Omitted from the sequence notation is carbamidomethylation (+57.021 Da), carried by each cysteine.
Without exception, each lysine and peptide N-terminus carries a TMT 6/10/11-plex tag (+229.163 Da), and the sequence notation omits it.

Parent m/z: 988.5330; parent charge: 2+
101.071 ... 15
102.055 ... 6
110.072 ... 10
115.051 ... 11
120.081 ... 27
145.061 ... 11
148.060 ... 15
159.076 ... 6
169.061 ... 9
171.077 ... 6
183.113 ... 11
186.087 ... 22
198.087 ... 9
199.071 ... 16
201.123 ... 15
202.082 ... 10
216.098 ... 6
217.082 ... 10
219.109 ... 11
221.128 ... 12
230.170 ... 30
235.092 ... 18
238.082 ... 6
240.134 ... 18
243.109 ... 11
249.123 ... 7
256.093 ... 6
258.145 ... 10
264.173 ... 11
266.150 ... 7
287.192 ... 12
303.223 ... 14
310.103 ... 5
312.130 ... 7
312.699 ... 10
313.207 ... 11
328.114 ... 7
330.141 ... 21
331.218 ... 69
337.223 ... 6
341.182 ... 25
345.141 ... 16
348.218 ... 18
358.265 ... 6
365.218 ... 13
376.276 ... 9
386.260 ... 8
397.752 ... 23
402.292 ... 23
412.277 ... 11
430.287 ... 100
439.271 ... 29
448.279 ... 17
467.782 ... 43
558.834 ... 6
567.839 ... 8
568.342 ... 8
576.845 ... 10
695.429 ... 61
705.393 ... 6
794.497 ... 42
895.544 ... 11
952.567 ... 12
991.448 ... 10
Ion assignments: {"148.060": "y1", "235.092": "y2", "331.218": "b1", "430.287": "b2", "695.429": "b5", "794.497": "b6", "895.544": "b7", "952.567": "b8", "217.082": "y2-H2O", "345.141": "y3-H2O", "412.277": "b2-H2O", "303.223": "a1", "402.292": "a2", "115.051": "int GG", "145.061": "int SG", "159.076": "int TG", "183.113": "int VT-H2O", "186.087": "int GQ", "198.087": "int QS-H2O", "201.123": "int VT", "202.082": "int SGG", "216.098": "int QS", "221.128": "int TF-CO", "240.134": "int VTG-H2O", "243.109": "int GGQ", "249.123": "int TF", "258.145": "int VTG", "266.150": "int PPA", "330.141": "int SGGQ", "365.218": "int VPPA", "101.071": "imm Q", "102.055": "imm E", "120.081": "imm F", "230.170": "cleaved tag"}
Best hit: TVPPAVTGVTFLSGGQSE (90%)
Mods: only the fixed ones
Formula: C85[13C]4H143N20[15N]O29
Monoisotopic mass: 1975.0465 Da
Precursor mass error: +2.5 ppm
Share of listed intensity explained: 65%
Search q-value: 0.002
Observed mass: 1975.051 Da
Order not fixed by the main ion series: P3-A5, V9-Q16

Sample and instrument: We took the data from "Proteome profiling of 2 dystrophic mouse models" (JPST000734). Sample species: Mus musculus. Experimental condition: strain: C57BL/6 background; material: tibialis anterior muscle; health: mixed: healthy and Duchenne muscular dystrophy models; time: 80 weeks of age; multiplexed genotypes: wild type, mdx, mdx52 (3 mice each); fraction: IEF fraction 26. Digestion: trypsin. Spectra were recorded on Q Exactive using HCD fragmentation.